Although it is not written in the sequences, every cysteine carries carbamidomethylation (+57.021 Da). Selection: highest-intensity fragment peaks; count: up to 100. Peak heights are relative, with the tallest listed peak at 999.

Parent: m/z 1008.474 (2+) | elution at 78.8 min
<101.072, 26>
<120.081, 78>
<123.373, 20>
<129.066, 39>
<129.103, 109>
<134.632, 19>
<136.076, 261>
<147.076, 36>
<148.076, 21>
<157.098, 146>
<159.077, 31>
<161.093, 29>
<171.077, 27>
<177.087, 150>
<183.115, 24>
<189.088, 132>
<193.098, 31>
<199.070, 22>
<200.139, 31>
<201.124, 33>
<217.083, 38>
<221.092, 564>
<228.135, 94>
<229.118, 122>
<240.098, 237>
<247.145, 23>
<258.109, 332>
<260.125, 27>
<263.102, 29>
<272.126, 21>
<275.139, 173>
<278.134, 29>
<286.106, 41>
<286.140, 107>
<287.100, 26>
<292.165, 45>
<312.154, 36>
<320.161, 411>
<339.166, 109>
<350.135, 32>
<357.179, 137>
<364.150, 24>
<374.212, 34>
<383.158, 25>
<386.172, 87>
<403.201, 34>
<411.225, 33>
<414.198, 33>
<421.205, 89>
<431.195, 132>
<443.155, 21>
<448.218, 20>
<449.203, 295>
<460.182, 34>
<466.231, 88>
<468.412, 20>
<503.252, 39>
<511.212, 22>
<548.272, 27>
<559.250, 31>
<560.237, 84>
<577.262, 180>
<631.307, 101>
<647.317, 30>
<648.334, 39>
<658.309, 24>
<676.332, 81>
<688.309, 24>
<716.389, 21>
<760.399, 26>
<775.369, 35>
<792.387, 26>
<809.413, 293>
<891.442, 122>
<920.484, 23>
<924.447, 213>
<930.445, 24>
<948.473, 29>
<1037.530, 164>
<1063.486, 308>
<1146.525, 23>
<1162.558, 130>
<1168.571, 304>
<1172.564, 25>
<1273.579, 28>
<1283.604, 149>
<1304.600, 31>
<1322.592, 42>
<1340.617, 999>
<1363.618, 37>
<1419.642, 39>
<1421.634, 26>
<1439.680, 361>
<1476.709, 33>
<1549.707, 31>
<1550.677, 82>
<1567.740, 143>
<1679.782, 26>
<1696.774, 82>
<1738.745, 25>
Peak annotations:
101.072,Imm-Q
120.081,Imm-F
129.103,int GV-CO
136.076,Imm-Y
157.098,int GV
159.077,y2-H2O
161.093,int TS-CO
171.077,int TS-H2O
177.087,y2
189.088,int TS
193.098,a2
199.070,int DT-H2O
200.139,int QV-CO
201.124,int VE-CO
217.083,int DT
221.092,b2
228.135,int QV
229.118,int VE
240.098,int EQ-H2O
258.109,int EQ
260.125,y3-H2O
263.102,int FD
272.126,int VGD
278.134,y3
286.140,int GVE
292.165,a3
320.161,b3
339.166,int VEQ-H2O
357.179,int VEQ
364.150,int FDT
414.198,int GVEQ
421.205,a4
431.195,b4-H2O
449.203,b4
559.250,b5-H2O
560.237,b5-NH3
577.262,b5
648.334,a6
658.309,b6-H2O
676.332,b6
775.369,y14-H2O(2+)
792.387,y7-NH3
809.413,y7
924.447,y8
1037.530,y9
1168.571,y10
1283.604,y11
1322.592,y12-H2O
1340.617,y12
1363.618,b12
1439.680,y13
1476.709,b13
1549.707,y14-H2O
1567.740,y14
1679.782,y15-NH3
1696.774,y15
Top candidate: YGVEQVGDMIDRLFDTSA
Reliability: confident, 99%
Monoisotopic mass: 2014.9306 Da; Explained intensity: 78%; Cleavages seen: 14 of 17; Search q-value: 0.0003; Organism: Homo sapiens; Measured neutral mass: 2014.933 Da

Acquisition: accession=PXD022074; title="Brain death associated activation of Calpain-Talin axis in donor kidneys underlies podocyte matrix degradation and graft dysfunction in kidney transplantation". The sample under study is from Homo sapiens. Conditions of this sample: run type: fraction series; material: kidney cortex biopsy, pooled; fraction: gel slice 10. The sample was digested using trypsin. Instrument = Q Exactive HF.